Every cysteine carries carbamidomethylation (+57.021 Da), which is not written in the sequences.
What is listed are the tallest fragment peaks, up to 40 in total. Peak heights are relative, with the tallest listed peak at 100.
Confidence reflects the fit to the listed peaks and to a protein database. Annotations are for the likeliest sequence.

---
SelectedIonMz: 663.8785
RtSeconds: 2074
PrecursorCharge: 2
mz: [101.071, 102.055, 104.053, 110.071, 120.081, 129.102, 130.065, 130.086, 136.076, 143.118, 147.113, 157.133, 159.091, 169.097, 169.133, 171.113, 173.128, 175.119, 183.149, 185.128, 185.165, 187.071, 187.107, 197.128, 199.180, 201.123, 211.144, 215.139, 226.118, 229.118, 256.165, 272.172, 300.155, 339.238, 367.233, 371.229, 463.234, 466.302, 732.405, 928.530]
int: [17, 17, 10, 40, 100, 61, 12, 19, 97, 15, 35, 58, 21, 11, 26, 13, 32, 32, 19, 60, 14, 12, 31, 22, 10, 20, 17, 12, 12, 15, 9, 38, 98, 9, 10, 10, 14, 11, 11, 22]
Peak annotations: y1+ (147.113) | y4+ (463.234) | y7+ (732.405) | y9+ (928.530) | b2+ (185.128) | b3+ (300.155) | y1-H2O+ (129.102) | y1-NH3+ (130.086) | a2+ (157.133) | int PVGL (367.233) | int PVGLV (466.302) | imm M (104.053)
Best hit: ALDVPVGLVMANK [very strong]
PTMs: none
Chemical formula: C59H103N15O17S
Mass error: +3.6 ppm
Neutral mass: 1325.742 Da

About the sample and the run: Protein cleavage by trypsin. MS/MS on Q Exactive, fragmentation by HCD.